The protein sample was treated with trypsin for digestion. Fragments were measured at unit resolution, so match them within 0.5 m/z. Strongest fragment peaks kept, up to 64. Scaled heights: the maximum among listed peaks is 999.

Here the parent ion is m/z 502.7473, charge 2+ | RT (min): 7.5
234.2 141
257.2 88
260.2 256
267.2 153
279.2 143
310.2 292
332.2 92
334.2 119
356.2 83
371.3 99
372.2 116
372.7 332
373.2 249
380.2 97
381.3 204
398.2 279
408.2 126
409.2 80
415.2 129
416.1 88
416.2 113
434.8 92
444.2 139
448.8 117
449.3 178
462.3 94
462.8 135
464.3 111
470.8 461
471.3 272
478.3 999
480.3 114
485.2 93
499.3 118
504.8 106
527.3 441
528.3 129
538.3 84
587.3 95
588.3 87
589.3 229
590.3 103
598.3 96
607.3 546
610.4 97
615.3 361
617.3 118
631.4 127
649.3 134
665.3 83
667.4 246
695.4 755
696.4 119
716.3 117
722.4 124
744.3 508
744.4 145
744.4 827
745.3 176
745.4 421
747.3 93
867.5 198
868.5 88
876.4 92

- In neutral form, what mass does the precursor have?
  1003.480 Da, where the mass equals 2 times (m/z − 1.00728).

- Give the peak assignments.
  m/z 310.2: y2+
m/z 372.7: y6++
m/z 380.2: b3-H2O+
m/z 381.3: y3+
m/z 398.2: b3+
m/z 478.3: y4+
m/z 527.3: b4+
m/z 528.3: b4+ 13C
m/z 589.3: y5-H2O+
m/z 607.3: y5+
m/z 695.4: b6+
m/z 696.4: b6+ 13C
m/z 744.4: y6+
m/z 745.3: y6+ 13C

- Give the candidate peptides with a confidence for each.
  M(ox)IHEPAYK
Confidence: 99%